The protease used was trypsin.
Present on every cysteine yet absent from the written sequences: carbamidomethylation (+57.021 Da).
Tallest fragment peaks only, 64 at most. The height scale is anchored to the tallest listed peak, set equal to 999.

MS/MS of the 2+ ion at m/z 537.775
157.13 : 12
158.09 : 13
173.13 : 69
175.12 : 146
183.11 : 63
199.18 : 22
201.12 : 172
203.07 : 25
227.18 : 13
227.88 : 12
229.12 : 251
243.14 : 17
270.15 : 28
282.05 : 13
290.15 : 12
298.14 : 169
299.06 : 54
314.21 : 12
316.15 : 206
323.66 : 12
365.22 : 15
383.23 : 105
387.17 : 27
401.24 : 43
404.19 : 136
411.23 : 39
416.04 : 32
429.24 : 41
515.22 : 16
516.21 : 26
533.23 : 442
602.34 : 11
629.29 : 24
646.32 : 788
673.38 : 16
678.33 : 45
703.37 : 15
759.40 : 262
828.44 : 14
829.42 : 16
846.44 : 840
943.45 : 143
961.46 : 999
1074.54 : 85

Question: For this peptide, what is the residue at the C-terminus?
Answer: R (arginine).

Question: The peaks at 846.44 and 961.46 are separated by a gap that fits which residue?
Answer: Delta = 115.02; match: aspartate (D) (residue mass 115.03).

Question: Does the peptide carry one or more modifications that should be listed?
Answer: The answer is no.

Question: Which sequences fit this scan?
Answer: IDSLLENDR
How sure: near certain

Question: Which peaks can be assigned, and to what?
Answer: y1-NH3 = 158.09, y1 = 175.12, LL-CO internal = 199.18, a2 = 201.12, DS internal = 203.07, LL internal = 227.18, b2 = 229.12, LE internal = 243.14, y2 = 290.15, b3-H2O = 298.14, SLL internal = 314.21, b3 = 316.15, y5++ = 323.66, y3-NH3 = 387.17, a4 = 401.24, y3 = 404.19, b4-H2O = 411.23, b4 = 429.24, y4-H2O = 515.22, y4 = 533.23, y5-NH3 = 629.29, y5 = 646.32, y6 = 759.40, y7 = 846.44, y8-H2O = 943.45, y8 = 961.46

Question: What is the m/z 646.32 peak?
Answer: The peak at m/z 646.32 comes from y5, that is, the last 5 residues (LENDR), charge 1+.

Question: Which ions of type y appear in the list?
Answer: y1, y2, y3, y4, y5, y6, y7 and y8.

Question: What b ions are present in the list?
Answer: b2, b3 and b4.

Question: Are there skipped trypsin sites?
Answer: No, none.